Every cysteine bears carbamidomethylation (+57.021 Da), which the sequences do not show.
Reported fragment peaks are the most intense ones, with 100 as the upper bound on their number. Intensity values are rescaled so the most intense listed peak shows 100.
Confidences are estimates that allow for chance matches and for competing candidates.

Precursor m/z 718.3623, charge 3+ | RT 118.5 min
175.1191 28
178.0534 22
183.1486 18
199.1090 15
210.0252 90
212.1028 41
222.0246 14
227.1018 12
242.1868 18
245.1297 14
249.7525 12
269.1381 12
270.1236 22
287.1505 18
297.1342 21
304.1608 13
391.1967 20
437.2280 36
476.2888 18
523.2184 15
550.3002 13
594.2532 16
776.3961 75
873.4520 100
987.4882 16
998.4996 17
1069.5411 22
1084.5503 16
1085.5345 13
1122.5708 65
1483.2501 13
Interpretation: LKAYPFYDAPNPPEFVER
Estimated probability: 0.99
Modifications: none; Molecular formula: C103H145N23O28; Calculated monoisotopic mass: 2152.0629 Da; Mass error: +1.0 ppm; Cleavages seen: 10 of 17; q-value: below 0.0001; From protein: Uncharacterized protein (LtaPh_2624200, A0A640KK23); Protein positions: 206-223; Order not shown by the fragments: L1-K2, A3-Y4, P5-D8, P13-E14, F15-V16
Fragment ions:
175.1191: y1
199.1090: internal PE-CO
212.1028: internal PN
227.1018: internal PE
242.1868: b2
245.1297: internal PF
304.1608: y2
437.2280: y7(2+)
476.2888: b4
523.2184: internal PFYD
550.3002: y4
594.2532: internal PFYDA
776.3961: y6
873.4520: y7
987.4882: y8
998.4996: b8
1069.5411: b9
1084.5503: y9

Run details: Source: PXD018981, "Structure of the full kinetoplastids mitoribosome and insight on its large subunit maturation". Organisms in this study: Leishmania tarentolae and Trypanosoma cruzi cruzi. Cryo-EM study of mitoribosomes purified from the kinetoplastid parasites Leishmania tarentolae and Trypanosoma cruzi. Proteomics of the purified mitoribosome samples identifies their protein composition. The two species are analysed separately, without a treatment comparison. Proteins were proteolysed with trypsin. Source instrument: Q Exactive.